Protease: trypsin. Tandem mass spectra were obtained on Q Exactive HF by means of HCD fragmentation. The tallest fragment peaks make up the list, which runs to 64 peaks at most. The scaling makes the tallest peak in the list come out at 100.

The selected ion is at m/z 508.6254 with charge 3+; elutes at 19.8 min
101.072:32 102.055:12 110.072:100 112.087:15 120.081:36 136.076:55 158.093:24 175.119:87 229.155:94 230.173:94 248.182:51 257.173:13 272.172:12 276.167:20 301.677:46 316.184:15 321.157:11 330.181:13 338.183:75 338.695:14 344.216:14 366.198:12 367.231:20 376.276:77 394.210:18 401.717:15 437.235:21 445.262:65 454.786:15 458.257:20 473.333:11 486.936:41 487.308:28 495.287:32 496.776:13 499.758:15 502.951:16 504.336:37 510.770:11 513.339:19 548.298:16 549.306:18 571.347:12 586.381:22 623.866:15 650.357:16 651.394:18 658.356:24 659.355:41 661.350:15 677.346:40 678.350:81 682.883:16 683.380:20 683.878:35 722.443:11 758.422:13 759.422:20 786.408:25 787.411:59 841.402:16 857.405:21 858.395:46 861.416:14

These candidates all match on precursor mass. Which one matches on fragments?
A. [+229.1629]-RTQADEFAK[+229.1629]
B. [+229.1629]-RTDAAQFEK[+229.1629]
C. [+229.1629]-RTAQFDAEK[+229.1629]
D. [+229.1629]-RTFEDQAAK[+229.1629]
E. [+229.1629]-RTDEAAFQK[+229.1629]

[+229.1629]-RTDEAAFQK[+229.1629], listed as E. Totals of matched b and y ions: 1 for A, 2 for B, 1 for C, 1 for D and 8 for E.

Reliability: 99%
Fragment ions: 230.173 [whole tag], 376.276 [y1], 301.677 [b3(2+)], 504.336 [y2], 120.081 [Imm-F], 101.072 [Imm-Q], 487.308 [y2-17], 437.235 [b6(2+)], 502.951 [precursor-17(3+)], 401.717 [b5(2+)], 112.087 [Imm-R-17], 102.055 [Imm-E], 366.198 [b4(2+)], 510.770 [b7(2+)], 722.443 [y4]